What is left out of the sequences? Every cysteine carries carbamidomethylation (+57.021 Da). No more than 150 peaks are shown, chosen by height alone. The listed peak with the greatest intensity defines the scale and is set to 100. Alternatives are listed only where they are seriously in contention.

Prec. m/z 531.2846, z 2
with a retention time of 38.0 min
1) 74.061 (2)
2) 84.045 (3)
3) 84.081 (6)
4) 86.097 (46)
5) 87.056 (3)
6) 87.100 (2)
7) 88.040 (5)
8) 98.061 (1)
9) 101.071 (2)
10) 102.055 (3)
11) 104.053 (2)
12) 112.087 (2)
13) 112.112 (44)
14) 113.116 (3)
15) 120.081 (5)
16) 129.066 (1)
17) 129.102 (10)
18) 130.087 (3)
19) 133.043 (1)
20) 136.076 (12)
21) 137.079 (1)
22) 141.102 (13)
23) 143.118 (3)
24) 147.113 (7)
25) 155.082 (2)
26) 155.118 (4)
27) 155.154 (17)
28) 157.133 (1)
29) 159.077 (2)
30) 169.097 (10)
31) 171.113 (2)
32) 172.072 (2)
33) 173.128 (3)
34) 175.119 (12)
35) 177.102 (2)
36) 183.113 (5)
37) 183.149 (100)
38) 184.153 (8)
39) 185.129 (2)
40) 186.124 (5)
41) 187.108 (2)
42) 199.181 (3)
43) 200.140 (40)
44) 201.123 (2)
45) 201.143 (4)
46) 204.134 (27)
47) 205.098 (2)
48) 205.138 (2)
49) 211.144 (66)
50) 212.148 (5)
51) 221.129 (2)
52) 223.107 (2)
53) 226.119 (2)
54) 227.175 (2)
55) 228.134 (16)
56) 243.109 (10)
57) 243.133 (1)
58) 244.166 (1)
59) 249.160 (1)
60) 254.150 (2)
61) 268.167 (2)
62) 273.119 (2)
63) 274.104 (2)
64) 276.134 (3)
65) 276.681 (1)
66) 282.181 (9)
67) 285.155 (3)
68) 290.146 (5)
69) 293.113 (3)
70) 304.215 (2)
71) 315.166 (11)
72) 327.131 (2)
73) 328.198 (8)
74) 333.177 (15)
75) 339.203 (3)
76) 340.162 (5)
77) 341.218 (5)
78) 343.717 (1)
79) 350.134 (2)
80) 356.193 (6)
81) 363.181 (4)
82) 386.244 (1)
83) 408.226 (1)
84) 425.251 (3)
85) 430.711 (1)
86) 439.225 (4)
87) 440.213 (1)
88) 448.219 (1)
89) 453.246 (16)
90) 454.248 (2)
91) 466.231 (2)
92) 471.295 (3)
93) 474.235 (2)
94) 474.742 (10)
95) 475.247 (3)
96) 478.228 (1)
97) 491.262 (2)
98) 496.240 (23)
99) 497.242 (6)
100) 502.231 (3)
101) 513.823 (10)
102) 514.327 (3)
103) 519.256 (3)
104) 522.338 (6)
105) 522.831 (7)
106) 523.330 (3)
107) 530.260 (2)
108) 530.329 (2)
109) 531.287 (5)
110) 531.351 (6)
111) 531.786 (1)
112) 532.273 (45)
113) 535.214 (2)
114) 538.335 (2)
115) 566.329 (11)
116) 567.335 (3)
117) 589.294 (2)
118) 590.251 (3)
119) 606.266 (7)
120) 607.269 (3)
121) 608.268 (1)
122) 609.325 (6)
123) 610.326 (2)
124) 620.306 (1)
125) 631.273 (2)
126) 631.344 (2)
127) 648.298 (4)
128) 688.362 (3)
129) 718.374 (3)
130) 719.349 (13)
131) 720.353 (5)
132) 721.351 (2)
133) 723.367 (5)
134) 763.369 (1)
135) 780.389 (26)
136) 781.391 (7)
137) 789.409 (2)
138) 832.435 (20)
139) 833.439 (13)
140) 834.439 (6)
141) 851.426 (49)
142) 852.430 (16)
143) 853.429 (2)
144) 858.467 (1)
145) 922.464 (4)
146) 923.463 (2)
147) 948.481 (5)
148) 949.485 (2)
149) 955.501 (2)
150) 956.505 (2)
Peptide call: [Delta:H(2)C(2)]-IAAGNIYEGK
Estimated confidence: good, 85%
Modifications: an acetaldehyde adduct on the N-terminus
Monoisotopic mass: 1060.5553 Da
Precursor error: -0.6 ppm
Matched intensity: 64%
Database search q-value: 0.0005
Protein's organism: Synechocystis sp.
Measured neutral mass: 1060.555 Da
Residues the ladder does not order: none
Peak labels:
- 183.149: a2
- 211.144: b2
- 851.426: y8
- 86.097: L/I immonium
- 112.112: a1
- 200.140: int. NI-28
- 204.134: y2
- 780.389: y7
- 496.240: y4
- 852.430: y8+i
- 453.246: b5
- 228.134: int. NI
- 333.177: y3
- 136.076: Y immonium
- 315.166: y3-18
- 566.329: b6
- 129.102: y1-18
- 243.109: int. AGN
- 282.181: b3
- 184.153: a2+i
- 147.113: y1
- 781.391: y7+i
- 497.242: y4+i
- 356.193: int. AGNI
- 84.081: K-17 immonium
- 609.325: y5
- 186.124: y2-18
- 212.148: b2+i
- 723.367: y6
- 531.287: prec^2
- 922.464: y9
- 201.143: int. NI-28+i
- 339.203: b4
- 285.155: int. GNI
- 102.055: E immonium
- 130.087: y1-17
- 425.251: a5
- 87.056: N immonium
- 84.045: E-18 immonium
- 113.116: a1+i
- 567.335: b6+i
- 293.113: int. YE
- 853.429: y8+2i
- 87.100: L/I immonium+i
- 454.248: b5+i
- 187.108: y2-17
- 350.134: int. YEG
- 923.463: y9+i
- 101.071: int. AG-28
- 172.072: int. GN
- 205.138: y2+i
- 538.335: a6
- 610.326: y5+i
- 531.786: prec^2+i
- 478.228: y4-18
- 763.369: y7-17
- 129.066: int. AG
- 137.079: Y immonium+i
- 448.219: int. GNIY

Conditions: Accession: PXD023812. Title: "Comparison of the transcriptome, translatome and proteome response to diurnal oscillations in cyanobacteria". The biological material was derived from Synechocystis sp. PCC 6803 substr. GT-I. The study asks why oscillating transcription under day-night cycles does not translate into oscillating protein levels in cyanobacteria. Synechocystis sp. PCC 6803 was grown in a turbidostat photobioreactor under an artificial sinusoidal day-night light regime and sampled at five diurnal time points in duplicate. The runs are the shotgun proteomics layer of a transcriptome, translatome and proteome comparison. Conditions of this sample: strain: PCC 6803 substrain GT-I; material: cells; medium: BG-11; setting: turbidostat photobioreactor, artificial day-night light regime, 7% CO2. The protease here was trypsin. Instrument: Q Exactive HF, HCD.